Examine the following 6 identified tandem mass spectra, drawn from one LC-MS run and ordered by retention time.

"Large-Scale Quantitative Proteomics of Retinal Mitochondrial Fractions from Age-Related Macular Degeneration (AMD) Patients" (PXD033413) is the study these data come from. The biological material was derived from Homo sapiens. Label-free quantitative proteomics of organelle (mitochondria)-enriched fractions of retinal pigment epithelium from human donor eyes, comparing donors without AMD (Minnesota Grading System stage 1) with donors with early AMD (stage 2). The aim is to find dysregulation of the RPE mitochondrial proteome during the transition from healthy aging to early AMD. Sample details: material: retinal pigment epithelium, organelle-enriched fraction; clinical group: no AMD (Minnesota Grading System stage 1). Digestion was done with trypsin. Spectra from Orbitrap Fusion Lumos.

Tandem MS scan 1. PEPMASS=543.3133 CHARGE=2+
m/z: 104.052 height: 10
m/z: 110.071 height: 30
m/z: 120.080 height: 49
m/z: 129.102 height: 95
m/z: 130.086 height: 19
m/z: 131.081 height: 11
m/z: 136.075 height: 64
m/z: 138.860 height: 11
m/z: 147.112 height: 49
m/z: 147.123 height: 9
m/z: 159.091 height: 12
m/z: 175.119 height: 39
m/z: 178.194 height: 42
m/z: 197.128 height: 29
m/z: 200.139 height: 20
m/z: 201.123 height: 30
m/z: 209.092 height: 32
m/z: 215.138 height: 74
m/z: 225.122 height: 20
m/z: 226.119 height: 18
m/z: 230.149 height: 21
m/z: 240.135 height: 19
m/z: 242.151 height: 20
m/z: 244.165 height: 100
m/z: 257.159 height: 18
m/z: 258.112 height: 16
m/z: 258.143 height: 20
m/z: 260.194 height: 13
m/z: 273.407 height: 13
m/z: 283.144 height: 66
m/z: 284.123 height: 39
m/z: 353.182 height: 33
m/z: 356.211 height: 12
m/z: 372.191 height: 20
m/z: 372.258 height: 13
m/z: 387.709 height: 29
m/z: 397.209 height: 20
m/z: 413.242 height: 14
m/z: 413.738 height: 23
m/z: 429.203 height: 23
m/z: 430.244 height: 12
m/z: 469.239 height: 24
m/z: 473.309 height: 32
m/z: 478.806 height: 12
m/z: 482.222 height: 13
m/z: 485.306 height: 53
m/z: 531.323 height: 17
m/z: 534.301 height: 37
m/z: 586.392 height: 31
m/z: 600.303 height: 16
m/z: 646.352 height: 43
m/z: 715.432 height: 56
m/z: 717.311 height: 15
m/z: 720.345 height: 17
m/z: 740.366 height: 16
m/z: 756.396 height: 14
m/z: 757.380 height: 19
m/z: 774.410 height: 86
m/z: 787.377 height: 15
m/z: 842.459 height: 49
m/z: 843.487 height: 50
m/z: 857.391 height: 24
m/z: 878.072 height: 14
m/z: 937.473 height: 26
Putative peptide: ELQELTKPK
Certainty: 99%
Runners-up: n/a
Fragment assignments:
244.165  y2
129.102  y1-H2O
215.138  a2
715.432  y6
843.487  y7
842.459  b7
147.112  y1
534.301  precursor-H2O²⁺
353.182  b3-H2O
473.309  y4
586.392  y5
413.738  y7-NH3²⁺
225.122  b2-H2O
130.086  y1-NH3
413.242  y7-H2O²⁺
482.222  b4-H2O
372.258  y3

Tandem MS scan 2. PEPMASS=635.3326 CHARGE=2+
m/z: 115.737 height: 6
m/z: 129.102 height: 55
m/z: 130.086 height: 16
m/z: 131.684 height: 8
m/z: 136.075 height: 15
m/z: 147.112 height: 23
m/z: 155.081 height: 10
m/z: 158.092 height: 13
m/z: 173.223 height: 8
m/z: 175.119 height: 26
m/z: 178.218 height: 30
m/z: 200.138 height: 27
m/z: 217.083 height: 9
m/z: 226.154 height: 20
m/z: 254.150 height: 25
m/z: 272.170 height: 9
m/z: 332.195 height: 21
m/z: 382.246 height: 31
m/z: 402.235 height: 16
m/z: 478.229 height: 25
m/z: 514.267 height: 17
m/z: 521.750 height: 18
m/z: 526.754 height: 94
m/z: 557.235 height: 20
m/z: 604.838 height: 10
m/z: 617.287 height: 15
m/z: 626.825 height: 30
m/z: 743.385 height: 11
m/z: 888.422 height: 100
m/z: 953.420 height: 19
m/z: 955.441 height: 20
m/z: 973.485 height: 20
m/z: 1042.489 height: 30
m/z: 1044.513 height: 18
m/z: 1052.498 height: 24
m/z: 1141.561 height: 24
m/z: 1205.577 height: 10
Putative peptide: KPGVPC[+57.0215]LADGQK
Certainty: 90%
Runners-up: n/a
Fragment assignments:
888.422  y8
129.102  y1-H2O
382.246  b4
626.825  precursor-NH3²⁺
254.150  int. PGV
1141.561  y11
147.112  y1
332.195  y3
226.154  b2
557.235  int. PC[+57.0215]LAD
1044.513  y10
130.086  y1-NH3

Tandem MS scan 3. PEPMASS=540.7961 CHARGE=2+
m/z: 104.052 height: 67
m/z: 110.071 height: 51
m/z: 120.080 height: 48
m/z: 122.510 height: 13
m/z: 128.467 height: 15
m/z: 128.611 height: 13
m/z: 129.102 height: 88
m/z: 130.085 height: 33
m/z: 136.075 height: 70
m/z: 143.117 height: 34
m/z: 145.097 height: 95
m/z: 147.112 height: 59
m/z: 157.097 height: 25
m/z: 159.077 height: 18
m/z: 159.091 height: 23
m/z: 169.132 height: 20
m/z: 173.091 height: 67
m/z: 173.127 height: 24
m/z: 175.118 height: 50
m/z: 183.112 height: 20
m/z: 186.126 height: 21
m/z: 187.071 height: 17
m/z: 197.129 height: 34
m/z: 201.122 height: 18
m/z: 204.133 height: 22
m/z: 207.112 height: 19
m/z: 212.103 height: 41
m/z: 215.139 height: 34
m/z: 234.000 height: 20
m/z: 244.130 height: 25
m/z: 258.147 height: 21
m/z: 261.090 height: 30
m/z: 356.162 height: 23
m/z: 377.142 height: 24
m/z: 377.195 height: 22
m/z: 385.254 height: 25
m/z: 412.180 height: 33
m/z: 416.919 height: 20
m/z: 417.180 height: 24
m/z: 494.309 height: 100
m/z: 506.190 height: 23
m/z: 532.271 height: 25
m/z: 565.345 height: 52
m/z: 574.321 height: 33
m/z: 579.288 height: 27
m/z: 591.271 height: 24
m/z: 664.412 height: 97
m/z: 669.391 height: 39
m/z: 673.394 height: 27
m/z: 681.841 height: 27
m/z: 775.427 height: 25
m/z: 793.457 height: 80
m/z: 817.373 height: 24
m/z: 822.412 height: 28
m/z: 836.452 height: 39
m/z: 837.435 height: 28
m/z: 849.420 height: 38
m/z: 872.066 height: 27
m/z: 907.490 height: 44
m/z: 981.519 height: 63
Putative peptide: VGMEVAPHLK
Certainty: 99%
Runners-up: n/a
Fragment assignments:
494.309  y4
664.412  y6
129.102  a2
793.457  y7
104.052  imm. M
981.519  y9
147.112  y1
565.345  y5
110.071  imm. H
130.085  y1-NH3
157.097  b2
417.180  b4

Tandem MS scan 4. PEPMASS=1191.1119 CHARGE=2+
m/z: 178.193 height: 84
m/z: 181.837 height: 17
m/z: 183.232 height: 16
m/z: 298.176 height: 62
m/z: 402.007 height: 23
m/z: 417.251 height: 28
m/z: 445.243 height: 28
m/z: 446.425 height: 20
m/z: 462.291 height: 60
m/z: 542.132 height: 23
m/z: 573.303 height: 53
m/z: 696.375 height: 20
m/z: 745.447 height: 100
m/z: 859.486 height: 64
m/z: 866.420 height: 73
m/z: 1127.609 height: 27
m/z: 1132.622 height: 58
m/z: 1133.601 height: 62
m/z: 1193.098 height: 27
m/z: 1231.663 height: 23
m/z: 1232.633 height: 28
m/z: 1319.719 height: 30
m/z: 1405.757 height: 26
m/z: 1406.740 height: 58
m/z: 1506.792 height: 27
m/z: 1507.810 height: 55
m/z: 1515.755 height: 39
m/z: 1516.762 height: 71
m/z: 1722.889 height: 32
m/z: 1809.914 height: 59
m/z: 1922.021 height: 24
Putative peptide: TPVFQSSQTSSVSSVNPSVTTIK
Certainty: 90%
Runners-up: n/a
Fragment assignments:
745.447  y7
859.486  y8
298.176  b3
462.291  y4
1132.622  y11
573.303  b5
445.243  b4
417.251  a4
1506.792  y15
1405.757  y14

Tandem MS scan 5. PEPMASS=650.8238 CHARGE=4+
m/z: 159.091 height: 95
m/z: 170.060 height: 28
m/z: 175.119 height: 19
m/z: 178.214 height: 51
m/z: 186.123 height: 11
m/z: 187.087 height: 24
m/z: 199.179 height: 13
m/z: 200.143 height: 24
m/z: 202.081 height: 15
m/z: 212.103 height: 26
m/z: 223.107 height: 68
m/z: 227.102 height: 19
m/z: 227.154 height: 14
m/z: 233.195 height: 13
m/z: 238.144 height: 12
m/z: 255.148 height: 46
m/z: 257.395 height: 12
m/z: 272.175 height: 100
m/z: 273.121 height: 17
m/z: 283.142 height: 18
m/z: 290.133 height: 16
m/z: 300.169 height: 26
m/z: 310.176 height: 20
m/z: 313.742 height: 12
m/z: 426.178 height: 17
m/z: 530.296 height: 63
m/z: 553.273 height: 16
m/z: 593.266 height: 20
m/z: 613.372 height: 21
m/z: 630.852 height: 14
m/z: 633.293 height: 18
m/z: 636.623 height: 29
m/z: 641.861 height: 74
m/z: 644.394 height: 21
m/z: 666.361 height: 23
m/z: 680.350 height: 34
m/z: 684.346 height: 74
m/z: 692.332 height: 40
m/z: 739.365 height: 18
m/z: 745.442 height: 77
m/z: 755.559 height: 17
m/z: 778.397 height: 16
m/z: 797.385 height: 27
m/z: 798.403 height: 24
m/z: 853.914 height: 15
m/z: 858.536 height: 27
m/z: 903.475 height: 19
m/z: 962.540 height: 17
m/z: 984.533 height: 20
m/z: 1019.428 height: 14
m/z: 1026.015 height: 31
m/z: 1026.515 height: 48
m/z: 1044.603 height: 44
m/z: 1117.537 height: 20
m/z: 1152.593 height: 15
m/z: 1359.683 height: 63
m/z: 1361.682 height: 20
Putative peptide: WLSYPETQHVPLSQHMLGFAMK
Certainty: 90%
Runners-up: n/a
Fragment assignments:
272.175  a2
159.091  imm. W
684.346  y18³⁺
1359.683  y12
1026.515  y18²⁺ isotope
692.332  int. PETQHV
680.350  y12²⁺
1026.015  y18²⁺
300.169  b2
798.403  y14²⁺
666.361  y6
593.266  int. PETQH
1117.537  b19-H2O²⁺
553.273  y5
853.914  y15-NH3²⁺

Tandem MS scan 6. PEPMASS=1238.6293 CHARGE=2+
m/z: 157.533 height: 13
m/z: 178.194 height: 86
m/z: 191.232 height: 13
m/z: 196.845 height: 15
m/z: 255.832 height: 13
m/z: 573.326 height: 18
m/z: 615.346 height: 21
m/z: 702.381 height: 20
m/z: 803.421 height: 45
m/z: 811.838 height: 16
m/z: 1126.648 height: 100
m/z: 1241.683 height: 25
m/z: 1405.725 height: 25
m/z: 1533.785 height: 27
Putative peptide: VSLANSNGTVEYDPLLTSPETLR
Certainty: 90%
Runners-up: n/a
Fragment assignments:
1126.648  y10
803.421  y7
1533.785  y13
1241.683  y11
615.346  y5
702.381  y6